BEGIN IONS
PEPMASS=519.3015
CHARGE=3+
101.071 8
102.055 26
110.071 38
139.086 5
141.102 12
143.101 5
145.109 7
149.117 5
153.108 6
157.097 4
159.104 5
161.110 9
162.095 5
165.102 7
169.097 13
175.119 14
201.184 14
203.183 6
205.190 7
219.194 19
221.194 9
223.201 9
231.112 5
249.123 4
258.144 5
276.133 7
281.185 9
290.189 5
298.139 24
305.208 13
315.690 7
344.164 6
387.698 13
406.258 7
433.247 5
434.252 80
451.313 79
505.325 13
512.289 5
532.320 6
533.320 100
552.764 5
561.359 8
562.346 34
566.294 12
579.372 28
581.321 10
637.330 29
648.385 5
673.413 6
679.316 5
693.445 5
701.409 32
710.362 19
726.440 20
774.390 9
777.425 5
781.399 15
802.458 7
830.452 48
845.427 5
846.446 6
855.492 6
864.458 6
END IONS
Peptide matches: {"(itraq8)-EVPAEFQK(itraq8)": 0.99}
PTMs: an iTRAQ 8-plex tag on the N-terminus and an iTRAQ 8-plex tag on K8 | Molecular formula: C57[13C]14H114N16[15N]2O20 | Precursor mass error: -2.6 ppm | Share of listed intensity explained: 60% | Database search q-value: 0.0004
What each peak is: 101.071 is immonium Q | 102.055 is immonium E | 141.102 is int. PA-CO | 169.097 is int. PA | 276.133 is int. FQ | 290.189 is y2²⁺ | 298.139 is int. PAE | 305.208 is intact tag | 406.258 is a1 | 434.252 is b1 | 451.313 is y1 | 505.325 is a2 | 512.289 is y6²⁺ | 533.320 is b2 | 561.359 is y2-H2O | 562.346 is y2-NH3 | 579.372 is y2 | 673.413 is a4 | 701.409 is b4 | 726.440 is y3 | 802.458 is a5 | 830.452 is b5

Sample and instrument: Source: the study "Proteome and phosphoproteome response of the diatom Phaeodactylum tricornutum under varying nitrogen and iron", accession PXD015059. Derived from Phaeodactylum tricornutum. Proteins were subjected to digestion with trypsin. Acquired on LTQ Orbitrap Velos.